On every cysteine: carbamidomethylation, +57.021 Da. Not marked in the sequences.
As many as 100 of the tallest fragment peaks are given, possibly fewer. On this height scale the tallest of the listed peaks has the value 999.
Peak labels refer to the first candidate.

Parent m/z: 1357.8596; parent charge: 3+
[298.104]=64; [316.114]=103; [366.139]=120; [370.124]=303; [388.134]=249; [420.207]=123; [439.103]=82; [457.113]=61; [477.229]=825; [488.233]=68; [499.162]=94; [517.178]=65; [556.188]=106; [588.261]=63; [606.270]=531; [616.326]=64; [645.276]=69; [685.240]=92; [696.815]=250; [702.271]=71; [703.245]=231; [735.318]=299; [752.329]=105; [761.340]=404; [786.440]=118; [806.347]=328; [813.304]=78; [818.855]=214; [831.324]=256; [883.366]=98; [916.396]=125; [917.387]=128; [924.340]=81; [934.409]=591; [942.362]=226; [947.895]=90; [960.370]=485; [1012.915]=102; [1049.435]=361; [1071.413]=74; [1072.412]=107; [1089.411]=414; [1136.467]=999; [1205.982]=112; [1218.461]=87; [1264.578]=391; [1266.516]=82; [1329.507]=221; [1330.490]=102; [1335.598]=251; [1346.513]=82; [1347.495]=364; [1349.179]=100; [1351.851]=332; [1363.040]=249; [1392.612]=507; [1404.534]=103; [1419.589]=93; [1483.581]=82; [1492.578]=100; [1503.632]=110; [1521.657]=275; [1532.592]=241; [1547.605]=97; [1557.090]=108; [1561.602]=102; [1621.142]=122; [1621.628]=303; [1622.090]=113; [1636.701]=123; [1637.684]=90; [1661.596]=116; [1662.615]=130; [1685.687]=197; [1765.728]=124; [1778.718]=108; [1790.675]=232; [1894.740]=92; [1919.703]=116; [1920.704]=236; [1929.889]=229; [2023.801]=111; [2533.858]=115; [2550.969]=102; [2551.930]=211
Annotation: y11 at 1136.47, y5 at 477.23, y9 at 934.41, y6 at 606.27, y14 at 1392.61, b8 at 960.37, b9 at 1089.41, y15++ at 761.34, y12 at 1264.58, b11 at 1347.50, y10 at 1049.44, precursor-H2O+++ at 1351.85, y8 at 806.35, b3-H2O at 370.12, y7 at 735.32, y15 at 1521.66, b7 at 831.32, y13 at 1335.60, y14++ at 696.82, y25++ at 1363.04, b3 at 388.13, b13 at 1532.59, b16 13C at 1920.70, b15 at 1790.68, b6 at 703.25, b8-H2O at 942.36, b11-H2O at 1329.51, y16++ at 818.86, y9-NH3 at 917.39, y9-H2O at 916.40, y17 at 1765.73, y4 at 420.21, y16 at 1636.70, y29++ at 1621.14, b16 at 1919.70, b21-NH3 at 2533.86, y22++ at 1205.98, y19 at 2023.80, y15-H2O at 1503.63, b9-NH3 at 1072.41, b5-H2O at 556.19, y15-H2O++ at 752.33, EEG internal at 316.11, b12 at 1404.53, b11-NH3 at 1330.49, y17++ at 883.37, y28-H2O++ at 1547.61, b4-H2O at 499.16, b6-H2O at 685.24, y18++ at 947.90, b10 at 1218.46, y27-NH3++ at 1483.58, b9-H2O at 1071.41, b4 at 517.18, EEG-H2O internal at 298.10, y6-H2O at 588.26
Candidate: EEEEGEKEEEEGQEEEEEEEDEGAKSDQAEEGGSEK (confidence 0.99)
Modified residues: none | Formula: C158H239N41O85 | Theoretical neutral mass: 4070.5640 Da | Share of listed intensity explained: 80% | Cleavages seen: 29 of 35 | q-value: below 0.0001 | Observed mass: 4070.557 Da | Residues whose order the peaks leave open: G5-E6, G33-K36

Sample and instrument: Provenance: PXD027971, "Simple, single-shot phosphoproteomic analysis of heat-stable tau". The study covers Macaca mulatta and Rattus norvegicus. Experimental condition: material: dorsolateral prefrontal cortex; time: 19.5 years of age; age group: aged, low tau phosphorylation; extract: heat-stable fraction, TiO2 phosphopeptide enrichment. Digestion: trypsin. Measurements were performed with Q Exactive as the instrument.